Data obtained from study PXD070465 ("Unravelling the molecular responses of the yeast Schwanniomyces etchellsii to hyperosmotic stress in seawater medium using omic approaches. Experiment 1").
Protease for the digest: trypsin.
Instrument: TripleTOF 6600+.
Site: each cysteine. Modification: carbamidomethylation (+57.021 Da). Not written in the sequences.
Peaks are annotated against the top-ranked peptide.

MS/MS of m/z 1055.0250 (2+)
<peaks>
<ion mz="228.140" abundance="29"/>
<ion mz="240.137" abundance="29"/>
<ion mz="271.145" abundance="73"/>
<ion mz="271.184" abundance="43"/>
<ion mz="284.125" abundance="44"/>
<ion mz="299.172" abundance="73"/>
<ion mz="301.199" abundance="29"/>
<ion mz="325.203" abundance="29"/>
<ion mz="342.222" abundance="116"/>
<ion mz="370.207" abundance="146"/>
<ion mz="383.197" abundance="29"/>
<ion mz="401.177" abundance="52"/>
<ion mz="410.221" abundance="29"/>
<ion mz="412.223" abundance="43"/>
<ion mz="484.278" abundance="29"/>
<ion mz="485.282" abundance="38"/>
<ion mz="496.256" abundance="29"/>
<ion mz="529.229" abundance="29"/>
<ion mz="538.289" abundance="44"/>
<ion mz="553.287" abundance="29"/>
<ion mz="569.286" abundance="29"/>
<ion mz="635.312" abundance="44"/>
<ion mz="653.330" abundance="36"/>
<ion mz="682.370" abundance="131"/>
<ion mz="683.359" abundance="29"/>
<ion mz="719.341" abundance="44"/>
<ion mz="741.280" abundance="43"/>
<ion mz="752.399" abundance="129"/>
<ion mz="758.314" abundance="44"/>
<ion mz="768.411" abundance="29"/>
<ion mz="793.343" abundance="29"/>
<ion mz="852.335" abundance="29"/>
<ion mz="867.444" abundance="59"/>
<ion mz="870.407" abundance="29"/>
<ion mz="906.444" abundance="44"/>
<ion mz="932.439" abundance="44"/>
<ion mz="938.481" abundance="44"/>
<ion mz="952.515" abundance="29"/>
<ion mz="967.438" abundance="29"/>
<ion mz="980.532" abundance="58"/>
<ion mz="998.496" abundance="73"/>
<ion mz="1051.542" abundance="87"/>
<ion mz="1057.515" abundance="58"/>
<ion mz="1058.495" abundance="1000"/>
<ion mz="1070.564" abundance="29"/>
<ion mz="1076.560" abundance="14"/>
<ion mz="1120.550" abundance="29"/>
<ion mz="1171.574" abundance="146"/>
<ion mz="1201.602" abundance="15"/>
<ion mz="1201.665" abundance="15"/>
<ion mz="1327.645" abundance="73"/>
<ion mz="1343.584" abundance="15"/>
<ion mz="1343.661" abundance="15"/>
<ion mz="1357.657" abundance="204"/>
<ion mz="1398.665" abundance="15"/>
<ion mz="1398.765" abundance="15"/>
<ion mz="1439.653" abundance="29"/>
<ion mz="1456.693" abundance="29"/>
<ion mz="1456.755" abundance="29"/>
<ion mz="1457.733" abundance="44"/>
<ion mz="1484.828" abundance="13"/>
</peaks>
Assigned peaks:
m/z 1058.495: y11
m/z 1357.657: y13
m/z 370.207: b5
m/z 1171.574: y12
m/z 752.399: b9
m/z 1051.542: b11
m/z 299.172: b4
m/z 938.481: b10
m/z 284.125: int. PAD
m/z 538.289: b7
m/z 635.312: b8-H2O
m/z 719.341: y7
m/z 412.223: y4-H2O
m/z 653.330: b8
m/z 240.137: int. APA
m/z 870.407: y17 2+
Plausible peptides:
- AGAVAPADVWIPAGNTGMEPGK (prob. 90%)
Elemental formula: C93H145N25O29S
Theoretical neutral mass: 2108.0361 Da
Error: -0.3 ppm
Intensity explained: 55%
Bonds covered: 8 of 21
Observed mass: 2108.035 Da